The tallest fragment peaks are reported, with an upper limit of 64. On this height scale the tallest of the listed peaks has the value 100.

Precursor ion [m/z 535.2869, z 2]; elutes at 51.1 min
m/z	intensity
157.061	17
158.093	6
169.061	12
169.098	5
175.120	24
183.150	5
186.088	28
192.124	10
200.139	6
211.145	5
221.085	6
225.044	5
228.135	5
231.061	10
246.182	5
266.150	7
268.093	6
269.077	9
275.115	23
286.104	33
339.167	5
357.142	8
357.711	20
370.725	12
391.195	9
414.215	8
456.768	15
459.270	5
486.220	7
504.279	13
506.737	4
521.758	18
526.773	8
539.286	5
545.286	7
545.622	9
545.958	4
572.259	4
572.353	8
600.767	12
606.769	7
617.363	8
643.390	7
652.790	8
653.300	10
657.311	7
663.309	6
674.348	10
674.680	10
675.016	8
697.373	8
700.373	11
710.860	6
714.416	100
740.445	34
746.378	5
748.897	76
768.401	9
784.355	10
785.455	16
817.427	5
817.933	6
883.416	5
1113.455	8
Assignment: DDVPAIAAAAR
Estimated confidence: very likely
Also possible: nothing close
Molecular formula: C45H76N14O16 | Precursor error: +2.7 ppm | Intensity explained: 15%
Fragment assignments: {"y1 +R": 175.120, "y5": 459.270, "y6 +I": 572.353, "y7 +A": 643.390, "y8 +P": 740.445, "y8++": 370.725, "b2 +DD": 231.061, "y1-NH3": 158.093, "prec-NH3++": 526.773}

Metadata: The origin of the sample is Chlamydomonas reinhardtii. Digested with trypsin. Data were collected on Orbitrap Exploris 480.